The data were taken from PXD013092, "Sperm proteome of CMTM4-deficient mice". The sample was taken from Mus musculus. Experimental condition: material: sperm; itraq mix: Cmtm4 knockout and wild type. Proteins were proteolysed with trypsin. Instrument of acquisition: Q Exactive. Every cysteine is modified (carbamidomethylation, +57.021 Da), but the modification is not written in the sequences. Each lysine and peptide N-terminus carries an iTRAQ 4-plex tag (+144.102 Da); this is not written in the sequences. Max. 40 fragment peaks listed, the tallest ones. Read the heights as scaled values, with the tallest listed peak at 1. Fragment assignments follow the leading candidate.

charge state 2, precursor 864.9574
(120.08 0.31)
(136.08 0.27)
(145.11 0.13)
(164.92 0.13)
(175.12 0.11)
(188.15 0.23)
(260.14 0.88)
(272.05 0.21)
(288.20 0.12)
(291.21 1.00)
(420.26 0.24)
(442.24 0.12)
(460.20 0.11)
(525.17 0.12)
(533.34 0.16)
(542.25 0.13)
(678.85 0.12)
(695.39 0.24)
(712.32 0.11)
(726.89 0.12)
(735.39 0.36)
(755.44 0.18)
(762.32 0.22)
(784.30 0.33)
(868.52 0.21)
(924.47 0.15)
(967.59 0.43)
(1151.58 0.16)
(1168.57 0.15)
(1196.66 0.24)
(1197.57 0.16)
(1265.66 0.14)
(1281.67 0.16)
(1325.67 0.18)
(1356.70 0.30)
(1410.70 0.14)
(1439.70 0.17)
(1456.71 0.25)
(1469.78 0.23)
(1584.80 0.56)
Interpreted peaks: 291.21 = y1, 260.14 = b1, 967.59 = y7, 735.39 = y11 2+, 1356.70 = y10, 1196.66 = y9, 1469.78 = y11, 762.32 = b5, 868.52 = y6, 755.44 = y5, 145.11 = intact tag, 678.85 = y10 2+, 442.24 = y2, 726.89 = y11-NH3 2+
Likeliest peptide: DICNDVLSLLEK plus a sodium ion in place of a proton (+21.982 Da), site not determined [0.90]
Source protein: 14-3-3 protein zeta/delta (Ywhaz, P63101); Residues: 92-103; Organism: Mus musculus; Precursor neutral mass: 1727.900 Da